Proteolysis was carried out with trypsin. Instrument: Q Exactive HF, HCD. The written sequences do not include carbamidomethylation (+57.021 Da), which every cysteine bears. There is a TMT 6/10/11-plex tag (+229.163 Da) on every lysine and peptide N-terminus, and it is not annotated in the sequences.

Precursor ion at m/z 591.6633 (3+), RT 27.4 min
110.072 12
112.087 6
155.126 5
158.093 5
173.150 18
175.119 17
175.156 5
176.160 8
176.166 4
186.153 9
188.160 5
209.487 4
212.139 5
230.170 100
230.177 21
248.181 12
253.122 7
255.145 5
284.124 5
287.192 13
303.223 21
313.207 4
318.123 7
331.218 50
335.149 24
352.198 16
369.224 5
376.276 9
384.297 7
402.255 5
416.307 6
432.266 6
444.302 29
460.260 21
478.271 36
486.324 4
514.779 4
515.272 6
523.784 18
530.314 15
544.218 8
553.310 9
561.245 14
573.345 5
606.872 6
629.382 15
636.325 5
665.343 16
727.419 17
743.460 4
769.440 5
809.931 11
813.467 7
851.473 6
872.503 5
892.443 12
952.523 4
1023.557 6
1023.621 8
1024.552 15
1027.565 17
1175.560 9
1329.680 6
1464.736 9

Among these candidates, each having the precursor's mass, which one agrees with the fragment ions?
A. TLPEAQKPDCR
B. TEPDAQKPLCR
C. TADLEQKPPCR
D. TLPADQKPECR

Answer: D, TLPADQKPECR.

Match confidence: 99%
Peak annotations: 230.170 (tag ion); 331.218 (b1); 444.302 (b2); 335.149 (y2); 303.223 (a1); 523.784 (y6(2+)); 727.419 (b5); 175.119 (y1); 665.343 (y9(2+)); 561.245 (y4); 544.218 (y4-NH3); 318.123 (y2-NH3); 416.307 (a2); 606.872 (b7(2+)); 1329.680 (y9); 112.087 (imm(R-NH3)); 515.272 (y6-NH3(2+)); 769.440 (int. PADQK); 158.093 (y1-NH3); 284.124 (int. PAD); 514.779 (y6-H2O(2+))